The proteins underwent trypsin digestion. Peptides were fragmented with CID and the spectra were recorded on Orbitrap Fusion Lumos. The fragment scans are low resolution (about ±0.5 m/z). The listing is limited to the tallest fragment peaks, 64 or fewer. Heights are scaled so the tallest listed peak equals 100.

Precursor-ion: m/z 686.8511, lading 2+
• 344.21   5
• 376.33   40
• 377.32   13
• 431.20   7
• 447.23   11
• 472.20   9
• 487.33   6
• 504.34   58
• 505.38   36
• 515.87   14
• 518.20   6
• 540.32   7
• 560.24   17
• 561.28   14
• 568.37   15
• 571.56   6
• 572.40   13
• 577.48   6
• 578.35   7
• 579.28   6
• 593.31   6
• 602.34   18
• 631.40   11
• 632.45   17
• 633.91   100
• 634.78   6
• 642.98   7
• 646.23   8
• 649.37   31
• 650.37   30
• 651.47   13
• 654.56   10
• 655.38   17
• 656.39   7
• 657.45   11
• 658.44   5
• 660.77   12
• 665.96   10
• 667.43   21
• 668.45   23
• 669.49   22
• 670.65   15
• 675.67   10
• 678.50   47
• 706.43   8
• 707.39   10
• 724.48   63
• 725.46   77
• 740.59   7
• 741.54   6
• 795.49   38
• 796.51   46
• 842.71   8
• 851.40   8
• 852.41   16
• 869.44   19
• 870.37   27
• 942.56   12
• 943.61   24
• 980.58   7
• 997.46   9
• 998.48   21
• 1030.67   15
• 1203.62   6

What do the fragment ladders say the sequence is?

Taking the precursor at m/z 686.8511 with its charge of 2+, we get a neutral mass of 1371.688 Da.

From a start of water plus a proton (19.018), the y ions read from the C-terminal end:
y1 376.33: +357.31 = K(+229.16)
y2 504.34: +128.01 = Q
y3 667.43: +163.09 = Y
y4 724.48: +57.05 = G
y5 795.49: +71.01 = A
y6 942.56: +147.07 = F
Remainder from the last y ion to MH+: 430.13 = an unread stretch

b fragments, read from the N-terminus, starting with one proton (1.007):
b ion 344.21: +343.20 = an unread stretch
b ion 431.20: +86.99 = S
b ion 578.35: +147.15 = F
b ion 649.37: +71.02 = A
b ion 869.44: +220.07 = a gap (could be G + Y, in either order)
b ion 997.46: +128.02 = Q
Gap from the last b ion to MH+ - H2O: 357.22 = K(+229.16)

So far the sequence reads [343.20 Da]SFAGYQK[+229.1629], with masses in place of the unread parts.

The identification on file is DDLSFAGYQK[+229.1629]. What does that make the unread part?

The gap of 343.20 is DDL, calculated 343.138.
The peptide's calculated mass is 1371.687 Da.

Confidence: confident
Peaks accounted for: y(1) 376.33, y(2) 504.34, y(3) 667.43, y(4) 724.48, y(5) 795.49, y(6) 942.56, b(3) 344.21, b(4) 431.20, b(5) 578.35, b(6) 649.37, b(8) 869.44, b(9) 997.46, y(2)-NH3 487.33, y(4)-NH3 707.39, b(5)-H2O 560.24, b(6)-H2O 631.40, b(8)-H2O 851.40, b(9)-NH3 980.58, b(7) or y(4)-H2O 706.43, y(1) iso1 377.32